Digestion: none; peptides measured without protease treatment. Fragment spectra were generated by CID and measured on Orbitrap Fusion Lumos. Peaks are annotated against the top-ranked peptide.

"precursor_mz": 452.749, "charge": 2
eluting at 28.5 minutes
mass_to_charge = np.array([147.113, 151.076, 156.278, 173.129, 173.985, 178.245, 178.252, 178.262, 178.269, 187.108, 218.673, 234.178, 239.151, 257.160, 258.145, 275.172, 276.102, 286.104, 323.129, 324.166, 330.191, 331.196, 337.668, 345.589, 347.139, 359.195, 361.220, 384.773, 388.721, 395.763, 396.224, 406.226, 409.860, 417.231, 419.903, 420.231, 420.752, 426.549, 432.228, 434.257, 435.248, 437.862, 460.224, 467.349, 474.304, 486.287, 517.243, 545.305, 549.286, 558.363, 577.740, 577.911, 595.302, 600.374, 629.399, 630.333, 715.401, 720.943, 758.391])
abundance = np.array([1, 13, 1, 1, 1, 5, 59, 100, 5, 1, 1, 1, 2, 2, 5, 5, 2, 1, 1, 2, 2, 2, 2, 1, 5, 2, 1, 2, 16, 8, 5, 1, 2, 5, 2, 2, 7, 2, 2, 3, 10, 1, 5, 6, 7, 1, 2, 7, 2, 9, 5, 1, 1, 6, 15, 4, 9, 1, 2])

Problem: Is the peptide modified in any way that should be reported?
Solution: Yes, namely oxidation on M3.

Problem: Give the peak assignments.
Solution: 147.113 -> y1 +K, 275.172 -> y2 +Q, 558.363 -> y5 +LGI, 629.399 -> y6 +A, 388.721 -> y7++ +M(+15.99), 417.231 -> y8++ +G, 276.102 -> b3 +AGM(+15.99), 347.139 -> b4 +A, 460.224 -> b5 +L, 517.243 -> b6 +G, 630.333 -> b7 +I, 758.391 -> b8 +Q, 257.160 -> y2-H2O, 258.145 -> y2-NH3, 396.224 -> b5-CH4SO, 432.228 -> a5, 420.752 -> prec-CH4SO++

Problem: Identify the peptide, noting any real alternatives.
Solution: AGM(+15.99)ALGIQK
Estimated probability: 99%

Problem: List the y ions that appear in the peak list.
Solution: y1, y2, y5, y6, y7 and y8.

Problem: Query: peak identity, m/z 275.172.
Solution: You are looking at y2 at m/z 275.172, which corresponds to the last 2 residues (QK), charge 1+.